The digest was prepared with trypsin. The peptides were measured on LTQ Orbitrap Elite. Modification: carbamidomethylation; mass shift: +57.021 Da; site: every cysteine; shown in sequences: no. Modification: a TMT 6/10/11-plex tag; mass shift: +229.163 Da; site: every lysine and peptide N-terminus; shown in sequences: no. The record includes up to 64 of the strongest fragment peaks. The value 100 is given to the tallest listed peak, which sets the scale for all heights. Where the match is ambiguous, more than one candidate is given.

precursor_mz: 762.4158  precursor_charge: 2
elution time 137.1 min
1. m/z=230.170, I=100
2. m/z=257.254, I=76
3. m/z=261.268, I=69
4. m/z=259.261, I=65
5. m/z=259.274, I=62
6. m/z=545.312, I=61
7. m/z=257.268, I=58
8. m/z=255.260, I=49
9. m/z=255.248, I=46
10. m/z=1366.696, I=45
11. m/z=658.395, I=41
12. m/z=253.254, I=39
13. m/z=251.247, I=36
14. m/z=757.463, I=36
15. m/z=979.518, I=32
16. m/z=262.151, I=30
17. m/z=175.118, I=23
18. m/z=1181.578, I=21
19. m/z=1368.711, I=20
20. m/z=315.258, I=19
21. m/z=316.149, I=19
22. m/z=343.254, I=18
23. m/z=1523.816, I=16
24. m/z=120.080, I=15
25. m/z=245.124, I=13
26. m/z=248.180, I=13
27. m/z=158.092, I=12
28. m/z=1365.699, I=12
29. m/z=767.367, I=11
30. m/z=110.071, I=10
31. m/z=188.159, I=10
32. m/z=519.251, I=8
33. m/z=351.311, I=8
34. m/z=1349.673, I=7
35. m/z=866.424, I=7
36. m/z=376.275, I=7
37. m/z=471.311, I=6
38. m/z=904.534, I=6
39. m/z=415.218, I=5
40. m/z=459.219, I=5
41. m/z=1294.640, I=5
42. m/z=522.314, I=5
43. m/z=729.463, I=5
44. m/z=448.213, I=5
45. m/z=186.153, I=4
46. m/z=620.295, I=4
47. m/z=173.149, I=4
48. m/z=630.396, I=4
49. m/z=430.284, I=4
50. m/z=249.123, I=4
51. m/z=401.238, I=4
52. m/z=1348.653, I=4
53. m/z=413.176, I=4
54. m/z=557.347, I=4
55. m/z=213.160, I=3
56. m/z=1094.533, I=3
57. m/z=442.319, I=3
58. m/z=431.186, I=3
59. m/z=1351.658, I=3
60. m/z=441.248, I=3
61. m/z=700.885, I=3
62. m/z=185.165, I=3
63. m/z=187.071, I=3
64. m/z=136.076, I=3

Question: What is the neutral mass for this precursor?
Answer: A neutral mass of 1522.817 Da follows from (m/z − 1.00728) × 2.

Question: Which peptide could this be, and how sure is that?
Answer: ISDLVFTAGESR
Est. probability: 0.99
Other possibilities: none

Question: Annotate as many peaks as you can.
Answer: 230.170 -> tag ion, 545.312 -> b3, 658.395 -> b4, 757.463 -> b5, 979.518 -> y9, 262.151 -> y2, 175.118 -> y1, 1181.578 -> y11, 315.258 -> a1, 316.149 -> SDL internal, 343.254 -> b1, 1523.816 -> precursor, 120.080 -> immonium F, 245.124 -> y2-17, 158.092 -> y1-17, 767.367 -> y7, 519.251 -> y5, 904.534 -> b6, 415.218 -> SDLV internal, 448.213 -> y4, 620.295 -> y6, 630.396 -> a4, 430.284 -> b2, 1094.533 -> y10, 431.186 -> y4-17

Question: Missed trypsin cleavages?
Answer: Zero.